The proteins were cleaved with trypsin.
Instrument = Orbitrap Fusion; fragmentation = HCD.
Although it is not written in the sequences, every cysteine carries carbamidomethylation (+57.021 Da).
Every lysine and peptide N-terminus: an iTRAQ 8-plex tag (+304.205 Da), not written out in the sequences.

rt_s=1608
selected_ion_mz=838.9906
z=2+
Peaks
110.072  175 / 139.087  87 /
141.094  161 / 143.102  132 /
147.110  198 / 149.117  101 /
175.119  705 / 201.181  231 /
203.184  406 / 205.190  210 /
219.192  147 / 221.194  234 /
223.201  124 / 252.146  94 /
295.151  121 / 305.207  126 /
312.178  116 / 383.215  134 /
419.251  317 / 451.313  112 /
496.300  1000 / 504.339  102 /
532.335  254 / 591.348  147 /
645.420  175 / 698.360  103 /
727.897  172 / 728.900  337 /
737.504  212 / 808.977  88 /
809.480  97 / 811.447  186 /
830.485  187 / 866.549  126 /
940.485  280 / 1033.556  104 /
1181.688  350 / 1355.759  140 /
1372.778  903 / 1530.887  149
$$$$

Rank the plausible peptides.
KELSDIAHR
How sure: near certain, 99%

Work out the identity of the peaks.
m/z 496.300: y4+
m/z 175.119: y1+
m/z 1181.688: b5+
m/z 940.485: y8+
m/z 737.504: b1+
m/z 830.485: p-NH3++
m/z 811.447: y7+
m/z 110.072: imm. H
m/z 591.348: b5++
m/z 383.215: y3+
m/z 866.549: b2+
m/z 295.151: y2-NH3+
m/z 312.178: y2+
m/z 698.360: y6+

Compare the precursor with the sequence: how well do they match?
Computed m/z 838.9988, giving -9.8 ppm error.

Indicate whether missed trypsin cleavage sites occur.
The count is 1, after K1.